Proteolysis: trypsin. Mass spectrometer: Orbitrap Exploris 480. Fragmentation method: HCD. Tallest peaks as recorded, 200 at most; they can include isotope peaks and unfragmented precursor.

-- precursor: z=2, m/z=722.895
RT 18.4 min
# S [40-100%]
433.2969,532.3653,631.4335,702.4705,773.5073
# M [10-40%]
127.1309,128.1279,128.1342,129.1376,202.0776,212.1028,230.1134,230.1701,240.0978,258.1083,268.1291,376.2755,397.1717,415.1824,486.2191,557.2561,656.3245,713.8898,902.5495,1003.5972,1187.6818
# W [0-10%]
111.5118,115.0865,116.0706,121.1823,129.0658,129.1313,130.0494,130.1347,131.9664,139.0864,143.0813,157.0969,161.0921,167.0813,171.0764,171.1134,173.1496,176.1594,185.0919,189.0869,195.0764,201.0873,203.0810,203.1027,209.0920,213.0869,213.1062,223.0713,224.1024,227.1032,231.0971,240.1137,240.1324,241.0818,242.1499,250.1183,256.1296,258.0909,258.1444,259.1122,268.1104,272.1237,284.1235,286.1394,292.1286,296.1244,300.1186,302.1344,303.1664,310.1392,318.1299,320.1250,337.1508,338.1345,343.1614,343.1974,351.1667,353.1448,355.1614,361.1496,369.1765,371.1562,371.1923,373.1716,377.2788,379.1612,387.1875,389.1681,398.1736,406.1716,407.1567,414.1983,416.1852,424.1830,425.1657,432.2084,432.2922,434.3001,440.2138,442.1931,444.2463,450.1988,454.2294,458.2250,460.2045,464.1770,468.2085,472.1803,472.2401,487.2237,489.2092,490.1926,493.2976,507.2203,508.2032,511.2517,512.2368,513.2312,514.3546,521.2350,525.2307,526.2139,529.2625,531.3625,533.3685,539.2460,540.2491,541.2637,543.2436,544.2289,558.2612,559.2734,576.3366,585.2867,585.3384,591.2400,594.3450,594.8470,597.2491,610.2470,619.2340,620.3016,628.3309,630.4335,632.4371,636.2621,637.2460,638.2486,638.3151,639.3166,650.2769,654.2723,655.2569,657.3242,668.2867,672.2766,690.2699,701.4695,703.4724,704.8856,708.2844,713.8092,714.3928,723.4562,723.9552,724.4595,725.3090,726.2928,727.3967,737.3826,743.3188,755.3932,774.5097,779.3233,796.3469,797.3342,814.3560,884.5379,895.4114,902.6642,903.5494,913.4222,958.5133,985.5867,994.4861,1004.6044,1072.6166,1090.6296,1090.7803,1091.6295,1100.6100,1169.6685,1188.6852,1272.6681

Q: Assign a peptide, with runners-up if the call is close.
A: QEPSTEAAVVGK(+229.16), probability 99%

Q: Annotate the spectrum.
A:
int(AA-CO)	115.0865
reporter	127.1309
reporter	128.1279
reporter	128.1342
reporter	129.1313
reporter	129.1376
reporter	130.1347
int(AA)	143.0813
int(VG)	157.0969
int(ST-CO)	161.0921
int(PS-H2O)	167.0813
int(ST-H2O)	171.0764
int(AV)	171.1134
int(PS)	185.0919
int(ST)	189.0869
int(EA)	201.0873
int(TE-CO)	203.1027
int(EP-H2O)	209.0920
int(TE-H2O)	213.0869
int(EP)	227.1032
a2	230.1134
intact tag	230.1701
int(TE)	231.0971
b2-H2O	240.0978
b2-NH3	241.0818
int(AAV)	242.1499
b2	258.1083
b2 isotope	259.1122
int(PST-H2O)	268.1291
int(EAA)	272.1237
int(TEA-H2O)	284.1235
int(PST)	286.1394
int(STE-H2O)	300.1186
int(TEA)	302.1344
int(STE)	318.1299
b3-H2O	337.1508
b3-NH3	338.1345
b3	355.1614
int(EAAV)	371.1923
int(TEAA)	373.1716
y1	376.2755
y1 isotope	377.2788
int(STEA)	389.1681
a4	414.1983
int(EPST)	415.1824
int(EPST) isotope	416.1852
b4-H2O	424.1830
b4-NH3	425.1657
y2	433.2969
y2 isotope	434.3001
b4	442.1931
int(PSTEA)	486.2191
int(PSTEA) isotope	487.2237
y8-H2O 2+	493.2976
y3-H2O	514.3546
b5-H2O	525.2307
b5-NH3	526.2139
y3	532.3653
y3 isotope	533.3685
b5	543.2436
int(PSTEAA)	557.2561
int(PSTEAA) isotope	558.2612
y10-H2O 2+	585.3384
y10 2+	594.3450
y10 2+ isotope	594.8470
y4	631.4335
y4 isotope	632.4371
b6-H2O	654.2723
b6-NH3	655.2569
b6	672.2766
y5	702.4705
y5 isotope	703.4724
precursor-H2O 2+	713.8898
precursor-H2O 2+ isotope	714.3928
b7-H2O	725.3090
b7-NH3	726.2928
b7	743.3188
y6	773.5073
y6 isotope	774.5097
b8-H2O	796.3469
b8-NH3	797.3342
b8	814.3560
y7-H2O	884.5379
b9-H2O	895.4114
y7	902.5495
y7 isotope	903.5494
b9	913.4222
y8-H2O	985.5867
b10-H2O	994.4861
y8	1003.5972
y8 isotope	1004.6044
y9-H2O	1072.6166
y9	1090.6296
y9 isotope	1091.6295
y10-H2O	1169.6685
y10	1187.6818
y10 isotope	1188.6852

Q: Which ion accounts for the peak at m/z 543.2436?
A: m/z 543.2436 is identified as b5, representing the first 5 residues (QEPST), charge 1+.